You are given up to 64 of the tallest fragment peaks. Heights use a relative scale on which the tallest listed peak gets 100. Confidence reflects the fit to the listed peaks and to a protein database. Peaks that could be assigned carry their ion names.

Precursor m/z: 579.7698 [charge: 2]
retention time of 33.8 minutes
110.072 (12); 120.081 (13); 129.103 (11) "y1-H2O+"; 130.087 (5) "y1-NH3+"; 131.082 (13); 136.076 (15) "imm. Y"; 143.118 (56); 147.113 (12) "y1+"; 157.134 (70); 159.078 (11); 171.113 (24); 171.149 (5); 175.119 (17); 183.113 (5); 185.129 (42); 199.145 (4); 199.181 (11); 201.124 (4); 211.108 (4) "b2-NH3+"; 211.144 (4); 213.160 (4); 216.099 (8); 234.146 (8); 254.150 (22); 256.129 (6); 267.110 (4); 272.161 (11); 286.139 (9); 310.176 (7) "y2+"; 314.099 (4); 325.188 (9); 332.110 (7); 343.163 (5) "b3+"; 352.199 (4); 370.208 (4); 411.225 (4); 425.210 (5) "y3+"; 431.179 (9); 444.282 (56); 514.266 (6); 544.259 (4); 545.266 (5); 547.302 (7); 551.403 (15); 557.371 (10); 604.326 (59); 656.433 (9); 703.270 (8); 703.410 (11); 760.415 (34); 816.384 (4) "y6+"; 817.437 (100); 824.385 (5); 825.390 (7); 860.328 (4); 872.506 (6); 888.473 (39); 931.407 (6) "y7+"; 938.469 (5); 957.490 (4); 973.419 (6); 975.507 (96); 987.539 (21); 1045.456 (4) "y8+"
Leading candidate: LNDIYDDYK
Certainty: 90%
Could also be: none in contention
Formula: C52H75N11O19
Calculated mass: 1157.5241 Da
Precursor error: +0.8 ppm
Share of listed intensity explained: 8%
Source protein: Monocarboxylate transporter 1b isoform X1 (slc16a1b, A0AC58G6H7)
Residues: 388-396
Taxon: Danio rerio
Order not fixed by the main ion series: I4-D6
Likely also present: ALSAGGVGC(+57.02)IVR (2+), giving 175.119 -> y1+, 185.129 -> b2+, 272.161 -> b3+, 547.302 -> y4+, 604.326 -> y5+, 760.415 -> y7+, 817.437 -> y8+, 888.473 -> y9+, 975.507 -> y10+

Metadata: Sample organism: Danio rerio. Recorded for this sample: material: gastrointestinal tract. Digestion enzyme: trypsin. Recorded with HCD fragmentation (instrument: Q Exactive HF).